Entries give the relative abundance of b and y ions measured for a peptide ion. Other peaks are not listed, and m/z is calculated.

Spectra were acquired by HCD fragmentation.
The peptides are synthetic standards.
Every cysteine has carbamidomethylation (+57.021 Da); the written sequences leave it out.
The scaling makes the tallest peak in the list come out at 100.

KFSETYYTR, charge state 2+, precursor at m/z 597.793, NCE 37
175.119:21.0 y1
276.167:11.9 y2
276.171:11.9 b2
363.203:1.0 b3
439.230:7.3 y3
602.293:10.8 y4
703.341:29.7 y5
832.384:14.1 y6
919.416:100.0 y7
919.420:100.0 b7
1020.467:0.7 b8
1066.484:68.1 y8

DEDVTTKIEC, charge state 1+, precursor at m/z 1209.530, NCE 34
179.048:6.4 y1
245.077:19.9 b2
308.091:7.9 y2
360.104:100.0 b3
421.175:5.1 y3
459.172:33.9 b4
549.270:30.2 y4
560.220:27.4 b5
650.318:15.5 y5
661.268:8.1 b6
751.365:8.8 y6
789.362:4.0 b7
850.434:2.8 y7
902.447:29.4 b8
965.461:0.9 y8
1031.489:11.0 b9
1094.503:0.8 y9

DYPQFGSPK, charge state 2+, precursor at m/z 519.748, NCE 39
147.113:100.0 y1
244.166:85.4 y2
279.098:5.2 b2
331.198:12.4 y3
380.703:34.4 y7++
388.219:19.8 y4
535.287:59.2 y5
663.346:23.4 y6
760.399:44.8 y7

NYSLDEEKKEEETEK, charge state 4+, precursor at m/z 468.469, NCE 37
147.113:100.0 y1
276.155:25.0 y2
278.114:7.2 b2
377.203:26.8 y3
465.216:16.1 y11+++
502.911:10.3 y12+++
506.246:15.4 y4
510.764:20.6 y8++
575.285:18.1 y9++
635.288:19.7 y5
639.807:28.6 y10++
697.320:82.9 y11++
753.862:15.8 y12++
764.331:38.3 y6
797.378:10.6 y13++
892.426:29.8 y7
1020.521:10.5 y8

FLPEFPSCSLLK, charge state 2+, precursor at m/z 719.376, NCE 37
147.113:18.6 y1
260.197:19.0 y2
261.160:11.2 b2
373.281:7.4 y3
402.718:16.4 y7++
460.313:10.9 y4
476.252:4.6 y8++
487.255:2.3 b4
589.300:5.8 y10++
620.344:11.7 y5
707.376:17.0 y6
804.428:100.0 y7
951.497:49.0 y8
1080.539:14.6 y9
1177.592:16.7 y10

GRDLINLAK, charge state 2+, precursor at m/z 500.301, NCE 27
147.113:54.0 y1
214.130:4.6 b2
218.150:39.4 y2
278.166:1.5 b5++
329.157:7.0 b3
331.234:9.1 y3
335.188:15.2 b6++
391.730:18.9 b7++
427.248:5.4 b8++
442.241:4.3 b4
445.277:10.2 y4
555.325:15.7 b5
558.361:2.9 y5
669.368:76.2 b6
671.445:5.3 y6
782.452:71.5 b7
786.472:10.5 y7
853.489:100.0 b8

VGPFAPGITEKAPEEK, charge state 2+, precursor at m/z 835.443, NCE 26
147.113:2.3 y1
157.097:0.5 b2
254.150:4.8 b3
276.155:7.5 y2
401.218:6.7 b4
405.198:0.6 y3
466.240:0.3 y8++
472.255:56.0 b5
502.251:19.9 y4
522.782:0.3 y9++
551.293:0.7 y10++
569.308:3.2 b6
573.288:8.0 y5
599.819:20.6 y11++
635.338:13.4 y12++
697.869:0.3 b14++
701.383:5.2 y6
708.872:0.9 y13++
739.414:4.8 b8
757.398:42.0 y14++
762.391:2.2 b15++
785.909:23.0 y15++
830.425:2.9 y7
840.461:0.7 b9
931.473:10.0 y8
969.504:1.0 b10
1044.557:1.9 y9
1097.599:1.4 b11
1101.579:5.4 y10
1168.636:6.2 b12
1198.631:100.0 y11
1269.668:9.5 y12
1394.731:2.3 b14
1416.737:2.1 y13
1513.790:0.5 y14
1523.774:0.5 b15

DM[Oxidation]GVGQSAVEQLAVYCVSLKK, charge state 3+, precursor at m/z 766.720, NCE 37
147.113:13.7 y1
263.070:100.0 b2
275.208:24.5 y2
320.091:87.9 b3
388.292:12.6 y3
419.159:16.1 b4
449.247:4.2 y7++
475.324:46.9 y4
476.181:4.2 b5
498.781:2.5 y8++
534.299:2.2 y9++
574.392:16.1 y5
604.240:7.3 b6
691.272:4.4 b7
734.423:32.0 y6
762.309:12.9 b8
861.377:8.2 b9
897.486:66.5 y7
940.501:2.8 y17++
990.420:2.2 b10
996.555:42.4 y8
1067.592:62.0 y9
1118.478:4.5 b11
1180.676:23.6 y10
1308.734:14.5 y11
1437.777:23.8 y12
1536.845:6.8 y13
1694.915:3.5 y15

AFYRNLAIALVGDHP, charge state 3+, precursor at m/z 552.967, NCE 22
116.071:3.2 y1
219.113:3.3 b2
253.130:5.4 y2
262.627:4.6 y5++
319.169:14.7 y6++
354.687:11.5 y7++
368.156:6.3 y3
383.206:16.4 b6++
411.229:15.0 y8++
418.724:43.5 b7++
425.178:86.0 y4
475.266:46.1 b8++
510.785:81.9 b9++
524.246:100.0 y5
538.277:1.1 b4
560.311:1.8 y11++
567.327:33.1 b10++
616.861:7.7 b11++
637.330:62.2 y6
645.372:0.7 b12++
652.320:1.8 b5
708.367:66.6 y7
719.894:13.9 y13++
765.404:13.1 b6
771.415:3.9 b14++
793.428:1.2 y14++
821.452:29.8 y8
836.441:71.2 b7
892.489:2.9 y9
949.525:27.7 b8
1020.562:39.8 b9
1119.616:1.4 y11
1133.647:9.2 b10